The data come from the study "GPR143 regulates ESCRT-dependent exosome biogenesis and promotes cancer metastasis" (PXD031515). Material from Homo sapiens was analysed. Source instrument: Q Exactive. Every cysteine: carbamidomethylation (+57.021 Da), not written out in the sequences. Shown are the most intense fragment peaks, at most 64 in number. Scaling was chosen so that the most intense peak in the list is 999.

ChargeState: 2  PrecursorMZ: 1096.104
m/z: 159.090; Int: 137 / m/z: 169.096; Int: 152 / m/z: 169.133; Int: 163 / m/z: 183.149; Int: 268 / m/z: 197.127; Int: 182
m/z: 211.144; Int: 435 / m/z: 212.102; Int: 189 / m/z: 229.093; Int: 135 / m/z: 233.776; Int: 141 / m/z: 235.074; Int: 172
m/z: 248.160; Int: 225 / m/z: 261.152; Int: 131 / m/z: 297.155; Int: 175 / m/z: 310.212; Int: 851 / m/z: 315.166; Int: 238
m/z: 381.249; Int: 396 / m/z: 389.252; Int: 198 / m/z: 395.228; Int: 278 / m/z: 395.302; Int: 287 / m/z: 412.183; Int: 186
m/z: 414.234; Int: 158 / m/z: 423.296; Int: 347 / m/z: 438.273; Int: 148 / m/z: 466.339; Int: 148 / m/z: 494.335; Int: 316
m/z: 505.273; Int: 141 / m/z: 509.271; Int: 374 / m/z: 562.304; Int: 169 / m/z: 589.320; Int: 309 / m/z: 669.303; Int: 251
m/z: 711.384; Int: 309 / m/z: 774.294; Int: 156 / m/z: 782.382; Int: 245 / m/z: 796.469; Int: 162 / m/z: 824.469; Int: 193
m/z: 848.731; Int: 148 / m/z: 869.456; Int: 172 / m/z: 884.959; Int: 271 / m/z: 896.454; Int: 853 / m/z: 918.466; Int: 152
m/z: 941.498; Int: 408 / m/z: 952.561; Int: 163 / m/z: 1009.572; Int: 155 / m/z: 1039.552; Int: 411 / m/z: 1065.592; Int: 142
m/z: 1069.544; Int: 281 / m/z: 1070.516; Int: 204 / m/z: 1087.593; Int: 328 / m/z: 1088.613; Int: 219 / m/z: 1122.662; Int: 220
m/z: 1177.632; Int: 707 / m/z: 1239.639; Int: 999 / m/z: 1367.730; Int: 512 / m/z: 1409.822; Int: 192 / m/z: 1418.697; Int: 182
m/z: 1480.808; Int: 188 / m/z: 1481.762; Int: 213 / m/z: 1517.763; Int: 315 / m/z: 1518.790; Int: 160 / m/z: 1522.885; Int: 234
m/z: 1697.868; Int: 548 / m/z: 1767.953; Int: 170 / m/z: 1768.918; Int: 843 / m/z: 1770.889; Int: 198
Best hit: LPVLAGCLKGLSSLLCNFTK (near certain)
Modifications: only the fixed ones | Formula: C98H167N25O27S2 | Matched intensity: 63% | Bonds covered: 15 of 19 | Source protein: DNA-dependent protein kinase catalytic subunit (PRKDC, P78527) | Species: Homo sapiens
Labelled peaks:
mz,ion
248.160,y2 +TK
395.228,y3 +F
509.271,y4 +N
669.303,y5 +C
782.382,y6 +L
1069.544,y9 +SSL
1239.639,y11 +GL
1367.730,y12 +K
1480.808,y13 +L
1697.868,y15 +GC
1768.918,y16 +A
884.959,y16++
941.498,y17++ +L
1039.552,y19++ +PV
211.144,b2 +LP
310.212,b3 +V
423.296,b4 +L
494.335,b5 +A
711.384,b7 +GC
824.469,b8 +L
952.561,b9 +K
1009.572,b10 +G
1122.662,b11 +L
1409.822,b14 +SSL
1522.885,b15 +L
183.149,a2
395.302,a4
466.339,a5
796.469,a8
1087.593,precursor-NH3++
169.133,int PV-CO
197.127,int PV
381.249,int PVLA
438.273,int PVLAG